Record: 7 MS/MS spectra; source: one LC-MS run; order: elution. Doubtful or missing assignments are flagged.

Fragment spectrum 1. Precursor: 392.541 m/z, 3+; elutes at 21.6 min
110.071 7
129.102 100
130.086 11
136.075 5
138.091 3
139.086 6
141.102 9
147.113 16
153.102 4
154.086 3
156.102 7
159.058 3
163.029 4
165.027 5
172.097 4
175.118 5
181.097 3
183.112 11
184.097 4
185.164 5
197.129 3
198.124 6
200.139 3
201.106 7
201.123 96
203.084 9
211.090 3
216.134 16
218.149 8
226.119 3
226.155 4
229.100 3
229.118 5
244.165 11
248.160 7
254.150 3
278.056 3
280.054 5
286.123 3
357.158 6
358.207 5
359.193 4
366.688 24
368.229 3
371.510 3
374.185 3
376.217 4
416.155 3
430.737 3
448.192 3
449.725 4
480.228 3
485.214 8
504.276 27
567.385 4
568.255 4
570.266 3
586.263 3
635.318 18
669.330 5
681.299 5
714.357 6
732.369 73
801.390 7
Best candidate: DLSKPMGAQTK
P(correct): 99%
Other contenders: none
Species: Homo sapiens
Ion assignments:
147.113,y1
248.160,y2
376.217,y3
504.276,y5
635.318,y6
732.369,y7
366.688,y7 2+
430.737,y8 2+
229.118,b2
129.102,y1-H2O
130.086,y1-NH3
358.207,y3-H2O
359.193,y3-NH3
714.357,y7-H2O
201.123,a2
198.124,SK-H2O internal
201.106,PM-CO internal
216.134,SK internal
226.155,KP internal
229.100,PM internal
286.123,PMG internal
357.158,PMGA internal
485.214,PMGAQ internal
586.263,PMGAQT internal

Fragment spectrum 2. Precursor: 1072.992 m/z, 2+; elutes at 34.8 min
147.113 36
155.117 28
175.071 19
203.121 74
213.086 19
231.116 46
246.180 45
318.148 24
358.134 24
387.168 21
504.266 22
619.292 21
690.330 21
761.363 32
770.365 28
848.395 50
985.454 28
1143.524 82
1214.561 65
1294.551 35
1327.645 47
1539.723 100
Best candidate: VMSSSNPDLAGTHSAADEEVK
P(correct): 99%
Other contenders: none
Species: Homo sapiens
Ion assignments:
147.113,y1
246.180,y2
504.266,y4
619.292,y5
690.330,y6
761.363,y7
848.395,y8
985.454,y9
1143.524,y11
1214.561,y12
1327.645,y13
1539.723,y15
770.365,y15 2+
231.116,b2
318.148,b3
387.168,b4-H2O
203.121,a2
175.071,SS internal
213.086,PD internal

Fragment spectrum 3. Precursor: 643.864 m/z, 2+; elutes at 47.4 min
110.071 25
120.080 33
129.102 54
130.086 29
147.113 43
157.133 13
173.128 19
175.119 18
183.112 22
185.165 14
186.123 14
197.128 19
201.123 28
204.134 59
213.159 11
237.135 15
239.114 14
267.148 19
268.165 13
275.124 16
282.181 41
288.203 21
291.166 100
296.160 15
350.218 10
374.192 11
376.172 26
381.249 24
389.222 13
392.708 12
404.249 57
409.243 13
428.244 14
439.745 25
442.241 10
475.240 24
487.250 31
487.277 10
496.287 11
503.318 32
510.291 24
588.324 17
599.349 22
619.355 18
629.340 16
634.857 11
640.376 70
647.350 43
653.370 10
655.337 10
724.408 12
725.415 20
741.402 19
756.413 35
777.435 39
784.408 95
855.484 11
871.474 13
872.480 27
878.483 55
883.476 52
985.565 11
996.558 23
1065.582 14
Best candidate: (-17.03)-QLAITHHVLSGK
P(correct): 99%
Other contenders: none
Species: Homo sapiens
Ion assignments:
147.113,y1
204.134,y2
291.166,y3
404.249,y4
503.318,y5
640.376,y6
777.435,y7
389.222,y7 2+
878.483,y8
439.745,y8 2+
496.287,y9 2+
296.160,b3
409.243,b4
510.291,b5
647.350,b6
784.408,b7
392.708,b7 2+
883.476,b8
442.241,b8 2+
996.558,b9
129.102,y1-H2O
130.086,y1-NH3
186.123,y2-H2O
487.277,y9-H2O 2+
629.340,b6-H2O
1065.582,b10-H2O
197.128,a2
268.165,a3
381.249,a4
619.355,a6
756.413,a7
855.484,a8
634.857,precursor-H2O 2+
173.128,LS-CO internal
183.112,LS-H2O internal
185.165,VL-CO internal
201.123,LS internal
213.159,VL internal
237.135,HV internal
239.114,TH internal
275.124,HH internal
350.218,HVL internal
374.192,HHV internal
376.172,THH internal
475.240,THHV internal
110.071,Imm-H

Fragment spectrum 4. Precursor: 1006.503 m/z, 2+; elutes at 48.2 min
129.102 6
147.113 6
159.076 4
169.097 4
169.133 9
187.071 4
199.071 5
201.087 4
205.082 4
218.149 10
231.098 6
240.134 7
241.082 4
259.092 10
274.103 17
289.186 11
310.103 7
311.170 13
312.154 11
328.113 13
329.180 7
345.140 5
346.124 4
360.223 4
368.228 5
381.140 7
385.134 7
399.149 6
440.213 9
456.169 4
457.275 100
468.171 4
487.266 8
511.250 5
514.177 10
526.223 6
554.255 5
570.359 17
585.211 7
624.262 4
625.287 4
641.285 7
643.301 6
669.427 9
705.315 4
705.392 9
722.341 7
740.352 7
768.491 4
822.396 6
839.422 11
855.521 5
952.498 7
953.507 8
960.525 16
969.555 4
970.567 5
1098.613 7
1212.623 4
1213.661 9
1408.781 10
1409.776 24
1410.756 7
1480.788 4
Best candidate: EESADAPVDQN(+0.98)SVVIPAAAK
P(correct): 40%
Other contenders: EESADAPVDQNSVVIPAAAK at M+1 30%; EESADAPVDQ(+0.98)NSVVIPAAAK 20%
Species: Homo sapiens
Ion assignments for the first candidate:
147.113,y1
218.149,y2
289.186,y3
360.223,y4
457.275,y5
570.359,y6
669.427,y7
768.491,y8
855.521,y9
1098.613,y11
1480.788,y15
259.092,b2
346.124,b3
129.102,y1-H2O
241.082,b2-H2O
328.113,b3-H2O
399.149,b4-H2O
514.177,b5-H2O
585.211,b6-H2O
231.098,a2
159.076,SA internal
169.097,AP internal
187.071,AD internal
240.134,PAA internal
274.103,SAD internal
311.170,PAAA internal
312.154,PVD internal
345.140,SADA internal
440.213,PVDQ internal

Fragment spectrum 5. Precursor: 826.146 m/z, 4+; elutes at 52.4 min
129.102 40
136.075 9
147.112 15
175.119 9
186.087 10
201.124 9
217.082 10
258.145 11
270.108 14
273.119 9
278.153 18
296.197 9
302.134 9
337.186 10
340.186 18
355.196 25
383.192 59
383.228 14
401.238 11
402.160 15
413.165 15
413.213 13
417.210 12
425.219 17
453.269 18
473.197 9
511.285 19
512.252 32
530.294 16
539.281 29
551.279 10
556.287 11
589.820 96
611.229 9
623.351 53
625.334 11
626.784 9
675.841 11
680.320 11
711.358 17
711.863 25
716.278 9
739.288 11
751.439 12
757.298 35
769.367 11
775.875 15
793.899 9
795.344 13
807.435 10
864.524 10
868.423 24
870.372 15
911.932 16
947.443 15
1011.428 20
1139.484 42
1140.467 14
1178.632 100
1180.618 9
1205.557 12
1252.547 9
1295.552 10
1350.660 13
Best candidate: GVPN(+0.98)GIPAEDSEQLASGQEAGDPGC(+57.02)LKPLHEK
P(correct): 85%
Other contenders: none
Species: Homo sapiens
Ion assignments:
147.112,y1
413.213,y3
623.351,y5
751.439,y6
864.524,y7
1178.632,y10
589.820,y10 2+
1350.660,y12
675.841,y12 2+
711.358,y13 2+
775.875,y14 2+
868.423,y16 2+
911.932,y17 2+
947.443,y18 2+
539.281,b6
1295.552,b13
258.145,y2-H2O
129.102,a2
511.285,a6
186.087,GQ internal
217.082,SE internal
270.108,PN(+0.98)G internal
273.119,SGQ internal
383.192,PN(+0.98)GI internal
402.160,SGQE internal
413.165,PAED internal
551.279,PN(+0.98)GIPA internal
556.287,PGC(+57.02)LK internal
711.863,y13 2+ M+1

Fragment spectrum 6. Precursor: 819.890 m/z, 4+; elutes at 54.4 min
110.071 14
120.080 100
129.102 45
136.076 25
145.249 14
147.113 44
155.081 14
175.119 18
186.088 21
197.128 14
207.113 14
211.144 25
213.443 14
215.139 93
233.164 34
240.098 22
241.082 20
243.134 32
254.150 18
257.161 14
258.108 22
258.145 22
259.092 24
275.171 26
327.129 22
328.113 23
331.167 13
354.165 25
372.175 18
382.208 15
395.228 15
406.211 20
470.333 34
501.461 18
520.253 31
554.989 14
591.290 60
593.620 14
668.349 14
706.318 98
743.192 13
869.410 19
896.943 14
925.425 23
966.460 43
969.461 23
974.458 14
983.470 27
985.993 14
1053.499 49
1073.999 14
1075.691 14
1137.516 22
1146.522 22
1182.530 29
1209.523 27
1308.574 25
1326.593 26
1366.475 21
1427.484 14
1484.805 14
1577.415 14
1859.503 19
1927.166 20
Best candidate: ELEEQPTREDVKEEPGVQESFLDANMQK at M+1
P(correct): 90%
Other contenders: none
Species: Homo sapiens
Ion assignments:
147.113,y1
275.171,y2
406.211,y3
520.253,y4
591.290,y5
706.318,y6
966.460,y8
1053.499,y9
1182.530,y10
243.134,b2
372.175,b3
983.470,b8
129.102,y1-H2O
257.161,y2-H2O
258.145,y2-NH3
1073.999,y19-NH3 2+
354.165,b3-H2O
1209.523,b10-H2O
925.425,b16-NH3 2+
974.458,b17-H2O 2+
1146.522,b20-H2O 2+
215.139,a2
155.081,PG internal
186.088,AN internal
240.098,EQ-H2O internal
241.082,EE-H2O internal
254.150,PGV internal
258.108,EQ internal
259.092,EE internal
382.208,PGVQ internal
120.080,Imm-F

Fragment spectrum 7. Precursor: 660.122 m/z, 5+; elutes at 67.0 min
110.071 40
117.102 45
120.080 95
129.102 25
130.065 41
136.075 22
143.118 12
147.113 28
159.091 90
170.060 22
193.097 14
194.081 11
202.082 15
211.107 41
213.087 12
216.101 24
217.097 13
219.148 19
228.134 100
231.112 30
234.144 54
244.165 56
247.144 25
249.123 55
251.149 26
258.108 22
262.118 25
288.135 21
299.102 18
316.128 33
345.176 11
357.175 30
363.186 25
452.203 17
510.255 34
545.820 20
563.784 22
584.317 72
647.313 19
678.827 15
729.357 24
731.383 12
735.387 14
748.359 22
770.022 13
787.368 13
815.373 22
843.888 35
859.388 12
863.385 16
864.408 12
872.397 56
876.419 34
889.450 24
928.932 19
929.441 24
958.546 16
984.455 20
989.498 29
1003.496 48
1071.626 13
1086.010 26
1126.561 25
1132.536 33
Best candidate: VQEFNSGLLHWQLGGGDTTEHIQTHFESK at M+1
P(correct): 90%
Other contenders: none
Species: Homo sapiens
Ion assignments:
147.113,y1
234.144,y2
363.186,y3
510.255,y4
647.313,y5
748.359,y6
876.419,y7
989.498,y8
1126.561,y9
563.784,y9 2+
678.827,y11 2+
729.357,y12 2+
815.373,y14 2+
843.888,y15 2+
872.397,y16 2+
928.932,y17 2+
1086.010,y19 2+
770.022,y20 3+
228.134,b2
357.175,b3
929.441,b25 3+
129.102,y1-H2O
345.176,y3-H2O
859.388,y7-NH3
863.385,y16-H2O 2+
984.455,y18-NH3 2+
211.107,b2-NH3
202.082,NS internal
251.149,LH internal
258.108,QE internal
262.118,FN internal
452.203,HWQ internal
110.071,Imm-H
120.080,Imm-F
159.091,Imm-W

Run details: Sample source (organism): Homo sapiens. Sample conditions: clinical group: histologically normal; time: adult; material: B cells; extract: basic reversed-phase peptide fractionation; method: basic reversed-phase fractionation, LTQ Orbitrap Elite; fraction: 21. The protease used was trypsin. Fragmentation mode: HCD.